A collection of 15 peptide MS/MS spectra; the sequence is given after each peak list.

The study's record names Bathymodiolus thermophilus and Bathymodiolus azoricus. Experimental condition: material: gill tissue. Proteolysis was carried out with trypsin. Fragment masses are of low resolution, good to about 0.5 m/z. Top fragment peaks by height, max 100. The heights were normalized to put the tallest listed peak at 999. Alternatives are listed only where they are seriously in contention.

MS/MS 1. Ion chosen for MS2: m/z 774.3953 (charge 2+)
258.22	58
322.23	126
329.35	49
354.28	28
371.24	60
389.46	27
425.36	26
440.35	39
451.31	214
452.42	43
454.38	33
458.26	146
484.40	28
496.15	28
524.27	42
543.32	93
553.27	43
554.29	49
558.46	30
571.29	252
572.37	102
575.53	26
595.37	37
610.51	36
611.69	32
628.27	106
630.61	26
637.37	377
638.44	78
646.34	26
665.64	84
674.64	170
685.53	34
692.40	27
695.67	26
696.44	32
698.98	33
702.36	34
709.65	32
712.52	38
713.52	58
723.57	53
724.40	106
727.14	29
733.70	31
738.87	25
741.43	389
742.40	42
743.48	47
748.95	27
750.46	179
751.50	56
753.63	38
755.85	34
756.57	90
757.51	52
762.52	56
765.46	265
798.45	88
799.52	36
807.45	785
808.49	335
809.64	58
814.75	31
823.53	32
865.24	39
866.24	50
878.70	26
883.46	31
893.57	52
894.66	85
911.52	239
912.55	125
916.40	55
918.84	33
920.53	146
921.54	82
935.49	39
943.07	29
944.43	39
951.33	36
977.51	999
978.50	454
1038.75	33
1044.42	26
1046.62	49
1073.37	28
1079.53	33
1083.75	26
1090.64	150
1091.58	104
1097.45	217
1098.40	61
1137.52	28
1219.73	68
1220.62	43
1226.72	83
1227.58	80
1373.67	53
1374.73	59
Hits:
1. AEQEIGLGLWEFR (very strong)
Modified residues: none; Chemical formula: C71H106N18O21
Assignments: 322.23 y2 | 451.31 y3 | 637.37 y4 | 750.46 y5 | 807.45 y6 | 920.53 y7 | 977.51 y8 | 1090.64 y9 | 1219.73 y10 | 674.64 y11++ | 458.26 b4 | 571.29 b5 | 628.27 b6 | 741.43 b7 | 798.45 b8 | 911.52 b9 | 1226.72 b11 | 1373.67 b12 | 553.27 b5-H2O | 554.29 b5-NH3 | 724.40 b7-NH3 | 893.57 b9-H2O | 1079.53 b10-H2O | 543.32 a5 | 765.46 prec-H2O++ | 452.42 y3 M+1 | 572.37 b5 M+1 | 638.44 y4 M+1 | 742.40 b7 M+1 | 751.50 y5 M+1 | 799.52 b8 M+1 | 808.49 y6 M+1 | 912.55 b9 M+1 | 921.54 y7 M+1 | 978.50 y8 M+1 | 1091.58 y9 M+1 | 1220.62 y10 M+1 | 1227.58 b11 M+1

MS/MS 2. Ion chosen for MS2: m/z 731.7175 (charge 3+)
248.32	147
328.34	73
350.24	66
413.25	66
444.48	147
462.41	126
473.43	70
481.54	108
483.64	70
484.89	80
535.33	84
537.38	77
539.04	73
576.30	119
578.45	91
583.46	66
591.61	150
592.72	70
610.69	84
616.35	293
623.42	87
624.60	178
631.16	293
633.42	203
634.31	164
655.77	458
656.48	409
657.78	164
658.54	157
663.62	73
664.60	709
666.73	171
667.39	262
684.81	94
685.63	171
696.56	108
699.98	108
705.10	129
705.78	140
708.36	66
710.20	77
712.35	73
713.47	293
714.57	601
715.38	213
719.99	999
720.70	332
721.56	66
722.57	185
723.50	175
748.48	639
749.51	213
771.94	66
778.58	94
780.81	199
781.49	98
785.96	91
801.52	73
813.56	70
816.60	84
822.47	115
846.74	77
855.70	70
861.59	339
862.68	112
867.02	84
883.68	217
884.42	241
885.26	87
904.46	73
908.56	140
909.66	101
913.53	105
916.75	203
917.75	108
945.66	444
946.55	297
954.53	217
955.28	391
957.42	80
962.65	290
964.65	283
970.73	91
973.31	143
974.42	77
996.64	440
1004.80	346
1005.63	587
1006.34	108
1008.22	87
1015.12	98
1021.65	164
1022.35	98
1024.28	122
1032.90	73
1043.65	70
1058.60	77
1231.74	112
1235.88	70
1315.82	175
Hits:
1. AITPDFSEISGLTIDGNTLTK (very strong)
Modified residues: none; Chemical formula: C96H157N23O35
Assignments: 248.32 y2 | 462.41 y4 | 576.30 y5 | 633.42 y6 | 748.48 y7 | 861.59 y8 | 962.65 y9 | 610.69 y12++ | 954.53 y18++ | 1004.80 y19++ | 1231.74 b12 | 1024.28 b20++ | 1058.60 y10-NH3 | 1043.65 b10-H2O | 771.94 b15-H2O++ | 616.35 b12++ or y6-NH3 | 714.57 b14-H2O++ or b7-H2O | 945.66 y18-H2O++ or y9-NH3 | 749.51 y7 M+1 | 862.68 y8 M+1

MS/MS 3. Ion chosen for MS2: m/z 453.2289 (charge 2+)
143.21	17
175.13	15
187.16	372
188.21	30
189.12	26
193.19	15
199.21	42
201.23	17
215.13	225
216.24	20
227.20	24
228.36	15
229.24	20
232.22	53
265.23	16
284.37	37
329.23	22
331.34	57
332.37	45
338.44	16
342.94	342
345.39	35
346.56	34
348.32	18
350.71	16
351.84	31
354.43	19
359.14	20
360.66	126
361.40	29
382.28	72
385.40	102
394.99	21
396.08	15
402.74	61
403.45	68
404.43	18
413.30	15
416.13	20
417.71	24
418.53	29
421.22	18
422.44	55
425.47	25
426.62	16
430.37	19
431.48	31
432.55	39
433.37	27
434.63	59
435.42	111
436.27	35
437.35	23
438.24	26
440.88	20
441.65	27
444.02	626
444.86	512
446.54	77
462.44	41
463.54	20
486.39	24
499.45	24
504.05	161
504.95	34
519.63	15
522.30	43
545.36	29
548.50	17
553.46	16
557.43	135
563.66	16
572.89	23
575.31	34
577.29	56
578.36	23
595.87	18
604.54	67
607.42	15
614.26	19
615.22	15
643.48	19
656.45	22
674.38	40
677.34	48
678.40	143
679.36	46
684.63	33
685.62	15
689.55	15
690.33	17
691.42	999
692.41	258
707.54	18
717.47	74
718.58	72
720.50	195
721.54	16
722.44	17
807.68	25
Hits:
1. TINDMVGR (very strong)
Modified residues: none; Chemical formula: C36H64N12O13S
Assignments: 232.22 y2 | 331.34 y3 | 577.29 y5 | 691.42 y6 | 215.13 b2 | 329.23 b3 | 575.31 b5 | 557.43 b5-H2O | 187.16 a2 | 578.36 y5 M+1 | 692.41 y6 M+1

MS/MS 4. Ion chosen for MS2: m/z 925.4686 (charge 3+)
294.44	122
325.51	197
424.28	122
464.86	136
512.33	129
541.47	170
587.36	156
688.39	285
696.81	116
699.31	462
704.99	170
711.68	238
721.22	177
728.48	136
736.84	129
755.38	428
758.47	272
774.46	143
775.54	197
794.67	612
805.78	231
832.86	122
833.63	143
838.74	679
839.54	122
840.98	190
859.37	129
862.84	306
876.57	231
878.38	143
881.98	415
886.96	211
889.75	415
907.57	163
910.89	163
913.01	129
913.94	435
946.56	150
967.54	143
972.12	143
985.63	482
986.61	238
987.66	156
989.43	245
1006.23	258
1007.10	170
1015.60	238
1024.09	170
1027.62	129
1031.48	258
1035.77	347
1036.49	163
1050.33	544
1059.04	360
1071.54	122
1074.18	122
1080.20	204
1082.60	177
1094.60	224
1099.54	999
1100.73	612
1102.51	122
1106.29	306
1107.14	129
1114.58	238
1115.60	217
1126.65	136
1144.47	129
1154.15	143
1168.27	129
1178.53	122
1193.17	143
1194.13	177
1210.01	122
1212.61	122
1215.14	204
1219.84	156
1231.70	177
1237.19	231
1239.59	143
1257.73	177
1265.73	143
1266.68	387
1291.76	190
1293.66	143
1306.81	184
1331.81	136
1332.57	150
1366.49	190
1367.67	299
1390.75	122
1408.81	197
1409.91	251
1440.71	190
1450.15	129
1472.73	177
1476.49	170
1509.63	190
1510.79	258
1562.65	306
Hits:
1. GNAESSLSSM[+15.9949]ITATPVINPSLANLQDK (strong)
Modified residues: oxidation on M10; Chemical formula: C116H196N32O44S
Assignments: 688.39 y6 | 985.63 y9 | 1099.54 y10 | 1212.61 y11 | 1408.81 y13 | 704.99 y13++ | 1509.63 y14 | 755.38 y14++ | 1059.04 y20++ | 1266.68 y24++ | 1265.73 b13 | 1366.49 b14 | 1562.65 b16 | 838.74 b17++ | 967.54 y9-H2O | 1193.17 b24++ or y23-H2O++ | 986.61 y9 M+1 | 1100.73 y10 M+1

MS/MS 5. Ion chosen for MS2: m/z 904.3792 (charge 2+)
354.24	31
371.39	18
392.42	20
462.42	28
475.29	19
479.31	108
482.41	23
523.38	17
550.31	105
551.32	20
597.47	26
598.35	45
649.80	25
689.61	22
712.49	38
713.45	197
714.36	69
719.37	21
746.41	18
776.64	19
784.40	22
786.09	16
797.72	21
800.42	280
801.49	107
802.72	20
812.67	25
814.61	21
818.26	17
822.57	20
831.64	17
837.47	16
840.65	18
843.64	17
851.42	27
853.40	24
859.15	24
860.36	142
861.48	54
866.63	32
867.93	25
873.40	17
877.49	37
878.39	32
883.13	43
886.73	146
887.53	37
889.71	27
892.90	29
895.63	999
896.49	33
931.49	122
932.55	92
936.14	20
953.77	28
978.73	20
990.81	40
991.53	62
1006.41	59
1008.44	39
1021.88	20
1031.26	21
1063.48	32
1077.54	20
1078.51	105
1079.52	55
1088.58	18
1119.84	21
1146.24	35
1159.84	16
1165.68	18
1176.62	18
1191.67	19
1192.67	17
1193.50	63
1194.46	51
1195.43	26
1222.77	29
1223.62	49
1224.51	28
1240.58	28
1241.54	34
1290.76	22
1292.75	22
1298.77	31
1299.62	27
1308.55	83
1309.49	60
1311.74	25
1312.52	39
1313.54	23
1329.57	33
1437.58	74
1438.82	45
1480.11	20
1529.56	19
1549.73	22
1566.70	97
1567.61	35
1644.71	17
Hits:
1. QLEEDDFMSYASMNK (very strong)
Modified residues: none; Chemical formula: C76H114N18O29S2
Assignments: 479.31 y4 | 550.31 y5 | 713.45 y6 | 800.42 y7 | 931.49 y8 | 1078.51 y9 | 1193.50 y10 | 1308.55 y11 | 1437.58 y12 | 719.37 y12++ | 1566.70 y13 | 877.49 b7 | 1008.44 b8 | 1329.57 b11 | 1549.73 y13-NH3 | 354.24 b3-NH3 | 482.41 b4-H2O | 598.35 b5-NH3 | 860.36 b7-NH3 | 1240.58 b10-H2O | 1241.54 b10-NH3 | 1312.52 b11-NH3 | 895.63 prec-H2O++ | 551.32 y5 M+1 | 714.36 y6 M+1 | 801.49 y7 M+1 | 861.48 b7-NH3 M+1 | 932.55 y8 M+1 | 1079.52 y9 M+1 | 1194.46 y10 M+1 | 1309.49 y11 M+1 | 1313.54 b11-NH3 M+1 | 1567.61 y13 M+1

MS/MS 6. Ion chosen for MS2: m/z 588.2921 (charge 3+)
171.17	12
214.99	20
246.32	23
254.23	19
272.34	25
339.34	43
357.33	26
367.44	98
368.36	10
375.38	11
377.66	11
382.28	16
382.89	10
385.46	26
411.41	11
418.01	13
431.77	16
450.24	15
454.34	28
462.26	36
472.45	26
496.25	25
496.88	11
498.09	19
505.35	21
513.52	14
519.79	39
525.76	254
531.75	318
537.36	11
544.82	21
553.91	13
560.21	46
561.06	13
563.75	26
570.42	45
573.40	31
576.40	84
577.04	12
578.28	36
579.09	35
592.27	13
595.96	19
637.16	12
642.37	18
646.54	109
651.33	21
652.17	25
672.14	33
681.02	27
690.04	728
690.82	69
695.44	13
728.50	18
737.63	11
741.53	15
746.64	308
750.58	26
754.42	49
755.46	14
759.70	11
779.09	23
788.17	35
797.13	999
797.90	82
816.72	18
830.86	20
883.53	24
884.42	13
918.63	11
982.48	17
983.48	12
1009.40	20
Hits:
1. GITISTAHVEYESEAR (very strong)
Modified residues: none; Chemical formula: C75H119N21O28
Assignments: 246.32 y2 | 462.26 y4 | 754.42 y6 | 883.53 y7 | 646.54 y11++ | 690.04 y12++ | 746.64 y13++ | 797.13 y14++ | 531.75 y14+++ | 272.34 b3 | 385.46 b4 | 472.45 b5 | 505.35 b10++ | 651.33 b12++ | 525.76 y14-H2O+++ | 367.44 b4-H2O | 368.36 b4-H2O M+1 | 755.46 y6 M+1 | 884.42 y7 M+1

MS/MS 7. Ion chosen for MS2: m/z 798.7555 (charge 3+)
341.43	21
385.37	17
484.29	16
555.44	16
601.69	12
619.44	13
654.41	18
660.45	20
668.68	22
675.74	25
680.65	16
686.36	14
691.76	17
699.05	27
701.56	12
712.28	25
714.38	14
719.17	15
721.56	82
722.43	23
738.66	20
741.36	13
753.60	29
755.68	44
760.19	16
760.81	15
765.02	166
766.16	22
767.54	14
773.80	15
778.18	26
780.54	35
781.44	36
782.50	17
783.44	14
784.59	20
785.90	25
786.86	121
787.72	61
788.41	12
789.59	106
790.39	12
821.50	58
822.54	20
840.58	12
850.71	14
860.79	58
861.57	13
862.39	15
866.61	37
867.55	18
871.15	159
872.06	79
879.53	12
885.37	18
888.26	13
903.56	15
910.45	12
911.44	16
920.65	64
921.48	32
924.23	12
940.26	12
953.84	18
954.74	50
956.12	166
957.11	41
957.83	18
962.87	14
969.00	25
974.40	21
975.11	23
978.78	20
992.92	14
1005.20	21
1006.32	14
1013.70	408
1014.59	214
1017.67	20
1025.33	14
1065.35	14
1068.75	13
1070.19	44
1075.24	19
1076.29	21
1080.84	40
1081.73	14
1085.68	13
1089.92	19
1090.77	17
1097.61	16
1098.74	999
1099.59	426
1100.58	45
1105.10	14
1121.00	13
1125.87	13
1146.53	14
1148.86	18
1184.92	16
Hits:
1. VVGIDAVVLSTQHDGDITQADLK (very strong)
Modified residues: none; Chemical formula: C103H172N28O37
Assignments: 721.56 y13++ | 765.02 y14++ | 821.50 y15++ | 871.15 y16++ | 920.65 y17++ | 956.12 y18++ | 1013.70 y19++ | 1070.19 y20++ | 1098.74 y21++ | 753.60 b8 | 866.61 b9 | 975.11 b19++ | 867.55 b9 M+1

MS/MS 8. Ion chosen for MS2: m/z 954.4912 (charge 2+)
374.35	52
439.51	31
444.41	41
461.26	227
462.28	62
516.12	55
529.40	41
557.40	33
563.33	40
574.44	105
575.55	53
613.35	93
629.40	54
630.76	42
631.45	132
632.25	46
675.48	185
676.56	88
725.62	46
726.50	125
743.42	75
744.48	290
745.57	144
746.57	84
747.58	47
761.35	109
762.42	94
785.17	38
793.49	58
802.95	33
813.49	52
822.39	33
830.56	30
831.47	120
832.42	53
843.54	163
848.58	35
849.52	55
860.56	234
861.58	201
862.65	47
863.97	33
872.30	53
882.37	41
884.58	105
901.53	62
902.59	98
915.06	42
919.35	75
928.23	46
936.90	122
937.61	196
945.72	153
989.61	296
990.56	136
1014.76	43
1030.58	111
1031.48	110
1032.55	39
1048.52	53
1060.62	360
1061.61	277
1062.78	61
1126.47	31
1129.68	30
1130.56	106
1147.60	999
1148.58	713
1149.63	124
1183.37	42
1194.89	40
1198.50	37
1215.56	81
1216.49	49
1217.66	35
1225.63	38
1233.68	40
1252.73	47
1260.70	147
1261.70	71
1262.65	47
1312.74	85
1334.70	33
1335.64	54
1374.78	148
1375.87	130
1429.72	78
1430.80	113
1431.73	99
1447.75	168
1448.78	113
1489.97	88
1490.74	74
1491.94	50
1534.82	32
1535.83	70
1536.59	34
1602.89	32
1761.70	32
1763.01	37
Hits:
1. GFTLDNLSAENATLSNLK (very strong)
Modified residues: none; Chemical formula: C82H134N22O30
Assignments: 374.35 y3 | 461.26 y4 | 574.44 y5 | 675.48 y6 | 860.56 y8 | 989.61 y9 | 1060.62 y10 | 1147.60 y11 | 1260.70 y12 | 1374.78 y13 | 1489.97 y14 | 1602.89 y15 | 761.35 b7 | 848.58 b8 | 919.35 b9 | 1048.52 b10 | 1233.68 b12 | 1334.70 b13 | 1447.75 b14 | 1534.82 b15 | 557.40 y5-NH3 | 1129.68 y11-H2O | 1130.56 y11-NH3 | 743.42 b7-H2O | 744.48 b7-NH3 | 830.56 b8-H2O | 831.47 b8-NH3 | 901.53 b9-H2O | 1030.58 b10-H2O | 1215.56 b12-H2O | 1429.72 b14-H2O | 1430.80 b14-NH3 | 843.54 y8-NH3 or y16-H2O++ | 945.72 prec-H2O++ | 462.28 y4 M+1 | 575.55 y5 M+1 | 676.56 y6 M+1 | 832.42 b8-NH3 M+1 | 990.56 y9 M+1 | 1061.61 y10 M+1 | 1148.58 y11 M+1 | 1216.49 b12-H2O M+1 | 1261.70 y12 M+1 | 1375.87 y13 M+1 | 1431.73 b14-NH3 M+1 | 1448.78 b14 M+1

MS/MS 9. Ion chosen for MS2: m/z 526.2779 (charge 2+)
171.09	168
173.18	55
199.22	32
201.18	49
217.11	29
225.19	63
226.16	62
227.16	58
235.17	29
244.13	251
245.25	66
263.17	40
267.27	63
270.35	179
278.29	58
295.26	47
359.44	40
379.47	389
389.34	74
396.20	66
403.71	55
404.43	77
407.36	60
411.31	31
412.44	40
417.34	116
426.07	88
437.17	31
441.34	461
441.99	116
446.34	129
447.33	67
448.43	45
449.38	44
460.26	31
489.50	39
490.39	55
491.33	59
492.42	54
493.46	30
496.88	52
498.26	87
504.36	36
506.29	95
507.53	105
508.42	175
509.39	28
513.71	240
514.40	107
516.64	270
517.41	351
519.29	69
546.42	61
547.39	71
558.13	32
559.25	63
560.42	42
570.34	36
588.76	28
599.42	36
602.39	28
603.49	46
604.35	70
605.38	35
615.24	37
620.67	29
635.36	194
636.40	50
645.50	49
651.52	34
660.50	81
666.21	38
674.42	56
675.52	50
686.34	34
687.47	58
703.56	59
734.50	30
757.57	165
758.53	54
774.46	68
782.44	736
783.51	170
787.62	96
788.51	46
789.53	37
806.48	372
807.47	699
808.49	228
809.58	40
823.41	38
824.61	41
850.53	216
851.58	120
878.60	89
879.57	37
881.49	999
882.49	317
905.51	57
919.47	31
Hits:
1. AVVFEVEMK (very strong)
Modified residues: none; Chemical formula: C48H78N10O14S
Assignments: 278.29 y2 | 407.36 y3 | 506.29 y4 | 635.36 y5 | 782.44 y6 | 881.49 y7 | 441.34 y7++ | 171.09 b2 | 270.35 b3 | 417.34 b4 | 546.42 b5 | 645.50 b6 | 774.46 b7 | 905.51 b8 | 517.41 prec-H2O++ | 636.40 y5 M+1 | 783.51 y6 M+1 | 882.49 y7 M+1

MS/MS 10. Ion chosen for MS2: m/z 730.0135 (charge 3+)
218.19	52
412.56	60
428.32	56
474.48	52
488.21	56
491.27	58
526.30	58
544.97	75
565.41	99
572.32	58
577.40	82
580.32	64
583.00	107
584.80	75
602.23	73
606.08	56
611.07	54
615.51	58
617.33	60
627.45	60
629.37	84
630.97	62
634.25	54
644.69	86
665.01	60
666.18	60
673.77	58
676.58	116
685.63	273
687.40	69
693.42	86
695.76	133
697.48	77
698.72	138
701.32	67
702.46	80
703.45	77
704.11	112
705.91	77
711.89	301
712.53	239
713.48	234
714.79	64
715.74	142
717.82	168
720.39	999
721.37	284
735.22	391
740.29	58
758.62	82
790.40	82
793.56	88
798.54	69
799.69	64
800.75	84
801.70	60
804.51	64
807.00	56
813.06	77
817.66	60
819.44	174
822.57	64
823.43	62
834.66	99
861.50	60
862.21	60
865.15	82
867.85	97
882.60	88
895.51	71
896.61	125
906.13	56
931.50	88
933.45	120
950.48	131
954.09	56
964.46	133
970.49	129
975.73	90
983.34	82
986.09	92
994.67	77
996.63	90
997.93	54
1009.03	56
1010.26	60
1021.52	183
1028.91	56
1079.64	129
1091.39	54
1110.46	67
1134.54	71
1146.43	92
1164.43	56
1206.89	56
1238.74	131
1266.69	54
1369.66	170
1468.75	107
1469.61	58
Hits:
1. DSGGDLGFFTIGAMVPEFEAK (strong)
Modified residues: none; Chemical formula: C99H146N22O32S
Assignments: 218.19 y2 | 720.39 y6 | 819.44 y7 | 950.48 y8 | 1021.52 y9 | 822.57 y15++ | 602.23 b7 | 1110.46 b11 | 1238.74 b13 | 1369.66 b14 | 685.63 b14++ | 1468.75 b15 | 735.22 b15++ | 986.09 b19++ | 702.46 y6-H2O | 933.45 y8-NH3 | 676.58 b14-H2O++ | 1469.61 b15 M+1

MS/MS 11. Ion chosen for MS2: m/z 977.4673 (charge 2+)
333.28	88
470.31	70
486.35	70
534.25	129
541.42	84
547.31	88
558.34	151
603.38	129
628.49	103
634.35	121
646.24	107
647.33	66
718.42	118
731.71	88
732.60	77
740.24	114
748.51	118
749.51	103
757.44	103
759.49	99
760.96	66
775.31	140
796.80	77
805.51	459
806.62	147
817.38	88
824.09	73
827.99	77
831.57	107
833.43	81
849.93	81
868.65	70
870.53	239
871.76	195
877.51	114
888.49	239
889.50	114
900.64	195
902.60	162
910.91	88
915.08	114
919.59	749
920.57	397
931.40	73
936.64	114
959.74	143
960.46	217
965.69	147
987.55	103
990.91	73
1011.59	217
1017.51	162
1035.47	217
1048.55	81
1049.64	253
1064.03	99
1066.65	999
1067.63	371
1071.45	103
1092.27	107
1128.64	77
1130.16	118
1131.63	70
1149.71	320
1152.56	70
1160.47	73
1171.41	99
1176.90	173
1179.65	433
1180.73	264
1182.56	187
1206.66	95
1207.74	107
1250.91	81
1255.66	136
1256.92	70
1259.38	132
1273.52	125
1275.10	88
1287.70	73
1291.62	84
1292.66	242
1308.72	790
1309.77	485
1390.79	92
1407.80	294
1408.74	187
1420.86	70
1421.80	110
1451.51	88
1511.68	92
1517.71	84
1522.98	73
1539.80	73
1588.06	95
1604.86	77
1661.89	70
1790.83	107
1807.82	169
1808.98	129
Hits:
1. AEAGSMVELFNGNTSLGEK (very strong)
Modified residues: none; Chemical formula: C82H132N22O31S
Assignments: 333.28 y3 | 634.35 y6 | 748.51 y7 | 805.51 y8 | 919.59 y9 | 1066.65 y10 | 1179.65 y11 | 1308.72 y12 | 1407.80 y13 | 877.51 y17++ | 547.31 b6 | 646.24 b7 | 775.31 b8 | 888.49 b9 | 1035.47 b10 | 1149.71 b11 | 1206.66 b12 | 1421.80 b14 | 1807.82 b18 | 1048.55 y10-H2O | 1390.79 y13-NH3 | 760.96 y14-H2O++ | 868.65 y17-H2O++ | 757.44 b8-H2O | 870.53 b9-H2O | 1017.51 b10-H2O | 1131.63 b11-H2O | 1604.86 b16-NH3 | 1661.89 b17-NH3 | 1790.83 b18-NH3 | 1292.66 a13 | 806.62 y8 M+1 | 889.50 b9 M+1 | 920.57 y9 M+1 | 1067.63 y10 M+1 | 1180.73 y11 M+1 | 1309.77 y12 M+1 | 1408.74 y13 M+1 | 1808.98 b18 M+1

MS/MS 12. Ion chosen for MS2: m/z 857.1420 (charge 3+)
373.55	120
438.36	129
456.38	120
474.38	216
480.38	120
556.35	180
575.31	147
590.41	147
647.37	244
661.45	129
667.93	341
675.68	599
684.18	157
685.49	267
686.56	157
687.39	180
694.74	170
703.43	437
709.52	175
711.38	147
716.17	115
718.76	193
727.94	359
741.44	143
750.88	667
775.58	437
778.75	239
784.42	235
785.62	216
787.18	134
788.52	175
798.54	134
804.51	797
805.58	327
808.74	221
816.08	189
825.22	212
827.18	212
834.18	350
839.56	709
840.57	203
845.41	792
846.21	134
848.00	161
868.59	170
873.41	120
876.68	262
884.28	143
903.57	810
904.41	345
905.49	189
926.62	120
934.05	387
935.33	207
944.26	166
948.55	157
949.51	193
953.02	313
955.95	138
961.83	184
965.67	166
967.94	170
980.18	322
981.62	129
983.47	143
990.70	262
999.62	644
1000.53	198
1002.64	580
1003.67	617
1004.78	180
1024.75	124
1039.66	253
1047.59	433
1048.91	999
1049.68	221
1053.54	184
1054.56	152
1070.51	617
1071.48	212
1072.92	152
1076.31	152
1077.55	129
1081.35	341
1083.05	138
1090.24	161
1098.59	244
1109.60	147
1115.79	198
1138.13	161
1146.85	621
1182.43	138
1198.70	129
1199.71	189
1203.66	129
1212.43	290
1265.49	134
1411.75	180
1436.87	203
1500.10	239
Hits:
1. QQSEVIDAQAPSLSIVVTQTTLLK (very strong)
Modified residues: none; Chemical formula: C112H193N29O39
Assignments: 474.38 y4 | 575.31 y5 | 703.43 y6 | 804.51 y7 | 903.57 y8 | 1002.64 y9 | 1115.79 y10 | 750.88 y14++ | 999.62 y19++ | 1070.51 b10 | 727.94 b14++ | 784.42 b15++ | 834.18 b16++ | 934.05 b18++ | 456.38 y4-H2O | 1053.54 b10-NH3 | 775.58 b15-H2O++ | 1090.24 b21-H2O++ | 1146.85 b22-H2O++ | 685.49 b6 or y6-H2O | 1048.91 b20++ or y20++ | 1212.43 b23++ or y23-H2O++ | 805.58 y7 M+1 | 904.41 y8 M+1 | 1054.56 b10-NH3 M+1 | 1071.48 b10 M+1

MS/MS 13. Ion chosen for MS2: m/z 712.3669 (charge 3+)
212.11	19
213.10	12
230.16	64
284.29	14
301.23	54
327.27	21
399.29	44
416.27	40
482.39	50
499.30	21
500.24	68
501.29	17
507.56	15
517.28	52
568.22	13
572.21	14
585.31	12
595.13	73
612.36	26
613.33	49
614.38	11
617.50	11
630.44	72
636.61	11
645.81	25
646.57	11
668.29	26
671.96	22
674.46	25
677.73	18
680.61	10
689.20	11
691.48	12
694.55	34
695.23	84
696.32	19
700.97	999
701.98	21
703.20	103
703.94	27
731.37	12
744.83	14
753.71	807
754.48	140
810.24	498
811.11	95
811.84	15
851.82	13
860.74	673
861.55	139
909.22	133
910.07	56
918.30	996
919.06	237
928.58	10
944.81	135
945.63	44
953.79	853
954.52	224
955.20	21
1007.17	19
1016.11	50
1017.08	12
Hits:
1. DNADTITDFEVAIDKLNLK (very strong)
Modified residues: none; Chemical formula: C93H151N23O34
Assignments: 703.20 y12++ | 753.71 y13++ | 810.24 y14++ | 860.74 y15++ | 918.30 y16++ | 953.79 y17++ | 230.16 b2 | 301.23 b3 | 416.27 b4 | 517.28 b5 | 630.44 b6 | 909.22 y16-H2O++ | 944.81 y17-H2O++ | 399.29 b4-NH3 | 499.30 b5-H2O | 500.24 b5-NH3 | 613.33 b6-NH3 | 501.29 b5-NH3 M+1 | 614.38 b6-NH3 M+1

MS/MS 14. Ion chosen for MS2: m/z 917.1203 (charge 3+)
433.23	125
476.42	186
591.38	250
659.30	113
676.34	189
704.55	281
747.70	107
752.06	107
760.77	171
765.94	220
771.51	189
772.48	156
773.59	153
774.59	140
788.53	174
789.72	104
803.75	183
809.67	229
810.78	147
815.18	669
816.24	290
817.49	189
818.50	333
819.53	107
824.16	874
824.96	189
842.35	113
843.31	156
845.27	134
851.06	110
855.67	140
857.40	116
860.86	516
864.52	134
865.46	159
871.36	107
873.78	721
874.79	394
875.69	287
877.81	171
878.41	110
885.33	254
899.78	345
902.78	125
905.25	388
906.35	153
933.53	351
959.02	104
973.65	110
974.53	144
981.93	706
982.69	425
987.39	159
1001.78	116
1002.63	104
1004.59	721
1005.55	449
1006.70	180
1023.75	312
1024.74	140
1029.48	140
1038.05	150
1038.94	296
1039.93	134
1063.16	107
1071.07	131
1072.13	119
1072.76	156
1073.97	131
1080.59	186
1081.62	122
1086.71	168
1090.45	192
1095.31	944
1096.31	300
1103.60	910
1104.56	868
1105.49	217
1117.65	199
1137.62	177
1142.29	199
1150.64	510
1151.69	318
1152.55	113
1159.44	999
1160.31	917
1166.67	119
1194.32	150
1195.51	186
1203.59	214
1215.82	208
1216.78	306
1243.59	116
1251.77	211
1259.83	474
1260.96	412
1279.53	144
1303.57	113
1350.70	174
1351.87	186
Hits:
1. GDFIQNLNVDSDKTVVADNLDMIGR (very strong)
Modified residues: none; Chemical formula: C116H189N33O42S
Assignments: 476.42 y4 | 591.38 y5 | 704.55 y6 | 818.50 y7 | 933.53 y8 | 1004.59 y9 | 1103.60 y10 | 817.49 y15++ | 981.93 y18++ | 1038.05 y19++ | 1095.31 y20++ | 1159.44 y21++ | 1215.82 y22++ | 433.23 b4 | 788.53 b7 | 1203.59 b11 | 824.16 b15++ | 873.78 b16++ | 1023.75 b19++ | 1137.62 b21++ | 1259.83 b23++ | 789.72 b7 M+1 | 819.53 y7 M+1 | 1005.55 y9 M+1

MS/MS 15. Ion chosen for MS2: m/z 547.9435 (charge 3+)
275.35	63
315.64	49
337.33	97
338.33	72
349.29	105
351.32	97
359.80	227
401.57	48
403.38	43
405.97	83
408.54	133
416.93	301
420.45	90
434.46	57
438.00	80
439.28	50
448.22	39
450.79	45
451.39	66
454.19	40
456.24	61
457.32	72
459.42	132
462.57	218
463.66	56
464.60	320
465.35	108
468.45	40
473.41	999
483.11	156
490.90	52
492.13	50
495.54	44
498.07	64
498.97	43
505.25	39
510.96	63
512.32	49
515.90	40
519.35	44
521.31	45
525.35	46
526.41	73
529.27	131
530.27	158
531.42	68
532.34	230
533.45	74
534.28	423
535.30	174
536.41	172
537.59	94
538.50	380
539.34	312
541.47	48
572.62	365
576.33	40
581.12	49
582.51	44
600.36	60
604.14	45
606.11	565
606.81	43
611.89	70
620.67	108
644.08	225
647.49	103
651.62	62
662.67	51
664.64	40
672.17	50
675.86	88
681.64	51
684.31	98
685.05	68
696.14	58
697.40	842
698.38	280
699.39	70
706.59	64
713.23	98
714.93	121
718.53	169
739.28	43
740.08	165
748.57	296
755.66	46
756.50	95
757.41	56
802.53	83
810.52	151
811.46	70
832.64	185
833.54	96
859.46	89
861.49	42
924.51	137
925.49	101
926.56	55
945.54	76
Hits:
1. GGHPVQAANLYMQGAK (very strong)
Modified residues: none; Chemical formula: C71H112N22O21S
Assignments: 403.38 y4 | 534.28 y5 | 697.40 y6 | 810.52 y7 | 405.97 y7++ | 924.51 y8 | 529.27 y15+++ | 448.22 b5 | 576.33 b6 | 718.53 b8 | 359.80 b8++ | 416.93 b9++ | 945.54 b10 | 473.41 b10++ | 620.67 b12++ | 684.31 b13++ | 713.23 b14++ | 748.57 b15++ | 349.29 b4 or y6++ | 647.49 b7 or y12++ | 535.30 y5 M+1 | 698.38 y6 M+1 | 811.46 y7 M+1 | 925.49 y8 M+1